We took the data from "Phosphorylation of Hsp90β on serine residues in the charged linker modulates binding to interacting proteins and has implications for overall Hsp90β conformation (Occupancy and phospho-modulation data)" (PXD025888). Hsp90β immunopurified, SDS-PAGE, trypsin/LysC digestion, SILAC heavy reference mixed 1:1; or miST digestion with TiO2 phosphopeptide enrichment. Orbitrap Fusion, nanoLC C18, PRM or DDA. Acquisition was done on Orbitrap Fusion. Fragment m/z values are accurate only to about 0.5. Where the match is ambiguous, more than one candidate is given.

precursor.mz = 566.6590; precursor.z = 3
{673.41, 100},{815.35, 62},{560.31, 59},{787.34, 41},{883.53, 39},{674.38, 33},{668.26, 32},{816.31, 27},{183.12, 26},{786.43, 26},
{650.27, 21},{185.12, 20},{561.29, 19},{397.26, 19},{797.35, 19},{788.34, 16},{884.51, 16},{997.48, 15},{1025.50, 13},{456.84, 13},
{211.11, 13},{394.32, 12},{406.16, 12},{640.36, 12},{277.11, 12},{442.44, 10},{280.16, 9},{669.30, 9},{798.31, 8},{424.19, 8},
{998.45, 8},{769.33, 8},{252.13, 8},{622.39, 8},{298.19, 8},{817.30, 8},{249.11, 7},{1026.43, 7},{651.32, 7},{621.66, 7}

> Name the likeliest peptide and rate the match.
{"EQR[Label:13C(6)15N(4)]PFFPILYVIR[Label:13C(6)15N(4)]": 0.99}

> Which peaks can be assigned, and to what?
y1: 185.12
y2-H2O: 280.16
y2: 298.19
y3: 397.26
b3-H2O: 406.16
b3: 424.19
y7²⁺: 442.44
b7²⁺: 456.84
y4: 560.31
y4 M+1: 561.29
a5: 640.36
b5-H2O: 650.27
b5: 668.26
b5 M+1: 669.30
y5: 673.41
y5 M+1: 674.38
y6: 786.43
b6-H2O: 797.35
b6-H2O M+1: 798.31
b6: 815.35
b6 M+1: 816.31
y7: 883.53
y7 M+1: 884.51
b8: 1025.50
b8 M+1: 1026.43

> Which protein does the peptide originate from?
Protein transport protein Sec24A (SEC24A, O95486), residues 1044 to 1056.

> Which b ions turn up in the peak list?
b3, b5, b6, b7 and b8.

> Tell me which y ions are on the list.
y1, y2, y3, y4, y5, y6 and y7.

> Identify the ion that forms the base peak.
The peak at m/z 673.41 is the ion y5, which here means the last 5 residues (LYVIR), charge 1+.